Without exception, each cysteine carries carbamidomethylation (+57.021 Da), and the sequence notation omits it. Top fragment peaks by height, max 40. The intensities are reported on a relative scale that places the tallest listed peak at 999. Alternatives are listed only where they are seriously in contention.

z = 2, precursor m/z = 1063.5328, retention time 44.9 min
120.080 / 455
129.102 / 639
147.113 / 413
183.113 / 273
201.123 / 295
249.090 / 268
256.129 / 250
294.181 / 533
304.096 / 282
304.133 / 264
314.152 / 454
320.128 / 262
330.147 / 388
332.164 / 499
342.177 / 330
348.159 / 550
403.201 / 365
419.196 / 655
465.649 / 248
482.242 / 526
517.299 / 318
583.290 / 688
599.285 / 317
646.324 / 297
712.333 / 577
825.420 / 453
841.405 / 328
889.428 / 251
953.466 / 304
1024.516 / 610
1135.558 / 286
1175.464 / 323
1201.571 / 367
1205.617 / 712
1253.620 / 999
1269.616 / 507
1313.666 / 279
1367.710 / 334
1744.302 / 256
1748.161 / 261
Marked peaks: y1 (147.113), y2 (294.181), y4 (482.242), y5 (583.290), y6 (712.333), y7 (825.420), y9 (1024.516), y11 (1253.620), b2 (201.123), b3 (348.159), b4 (419.196), b6 (646.324), y1-H2O (129.102), b2-H2O (183.113), b3-H2O (330.147), int(TM(+15.99)) (249.090), int(TM(+15.99)A) (320.128), int(M(+15.99)AL) (332.164), int(LNN) (342.177), immonium F (120.080)
Peptide: VTM(+15.99)ALNNITQAQLETGMFK (almost certain)
Modifications: oxidation on M3; Mass error: -1.7 ppm; Bond coverage: 12 of 18; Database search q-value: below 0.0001; Neutral mass: 2125.051 Da; Residues whose order the peaks leave open: V1-T2, L5-N6, N7-I8, T9-Q10, A11-Q12, G16-M17

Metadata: Sample organism: Prevotella intermedia ATCC 25611 = DSM 20706. Experimental condition: strain: ATCC 25611; medium: brain-heart infusion and tryptic soy broth with hemin, vitamin K and cysteine; time: 24 h growth. Digestion protease: trypsin. The instrument was Orbitrap Fusion Lumos.